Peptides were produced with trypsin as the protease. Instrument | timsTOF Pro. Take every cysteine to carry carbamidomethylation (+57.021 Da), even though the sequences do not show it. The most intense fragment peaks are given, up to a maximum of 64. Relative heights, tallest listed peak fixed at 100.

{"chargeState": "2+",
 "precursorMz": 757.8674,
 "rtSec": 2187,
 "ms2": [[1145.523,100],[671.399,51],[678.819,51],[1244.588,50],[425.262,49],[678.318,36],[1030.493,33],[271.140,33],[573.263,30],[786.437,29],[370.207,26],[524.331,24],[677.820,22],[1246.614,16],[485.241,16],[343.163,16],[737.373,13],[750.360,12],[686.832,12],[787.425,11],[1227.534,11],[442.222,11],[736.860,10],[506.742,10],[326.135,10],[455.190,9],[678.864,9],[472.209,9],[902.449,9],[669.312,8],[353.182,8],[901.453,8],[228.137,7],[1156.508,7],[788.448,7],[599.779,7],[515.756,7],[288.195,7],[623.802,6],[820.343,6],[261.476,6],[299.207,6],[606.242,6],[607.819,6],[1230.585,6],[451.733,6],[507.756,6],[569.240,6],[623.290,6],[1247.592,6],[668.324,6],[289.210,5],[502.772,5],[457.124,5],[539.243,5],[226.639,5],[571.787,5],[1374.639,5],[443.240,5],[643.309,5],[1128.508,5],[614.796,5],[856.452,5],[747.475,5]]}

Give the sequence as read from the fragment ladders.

Charge 2+ and m/z 757.8674 put the neutral mass of the precursor at 1513.720 Da.

y fragments, read from the C-terminus, starting with one water and one proton (19.018):
y? 425.262: +406.244 = a gap, left open
y? 524.331: +99.069 = V
y? 671.399: +147.068 = F
y? 786.437: +115.038 = D
y? 901.453: +115.016 = D
y? 1030.493: +129.040 = E
y? 1145.523: +115.030 = D
y? 1244.588: +99.065 = V
From the last y ion to the intact peptide (MH+): 270.14 = a gap that could be N + R

b fragments, read from the N-terminus, starting with one proton (1.007):
b2 271.140: +270.133 = a gap that could be N + R
b3 370.207: +99.067 = V
b4 485.241: +115.034 = D
b? 1227.534: +742.293 = a gap, left open
Last b -> MH+ - H2O (whole peptide): 269.18 = a gap that could be L/I + R

From b 1227.534, y 425.262 and the neutral mass: 137.06 = H

Partial sequence: <270.133>VDEDDFVH<269.18>.

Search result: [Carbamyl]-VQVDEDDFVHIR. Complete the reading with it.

270.133 = [Carbamyl]-VQ (calculated 270.133)
269.18 = IR (calculated 269.185)
The peptide's calculated mass is 1513.716 Da.

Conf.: 85%
Explained peaks:
271.14,b2
343.16,int QVD
353.18,b3-NH3
370.21,b3
425.26,y3
442.22,y7-H2O++
485.24,b4
506.74,y8-H2O++
515.76,y8++
524.33,y4
573.26,y9++
671.40,y5
677.82,y11-H2O++
678.32,y11-NH3++
678.82,y11-NH3++ isotope
686.83,y11++
786.44,y6
901.45,y7
902.45,y7 isotope
1030.49,y8
1128.51,y9-NH3
1145.52,y9
1227.53,b10
1244.59,y10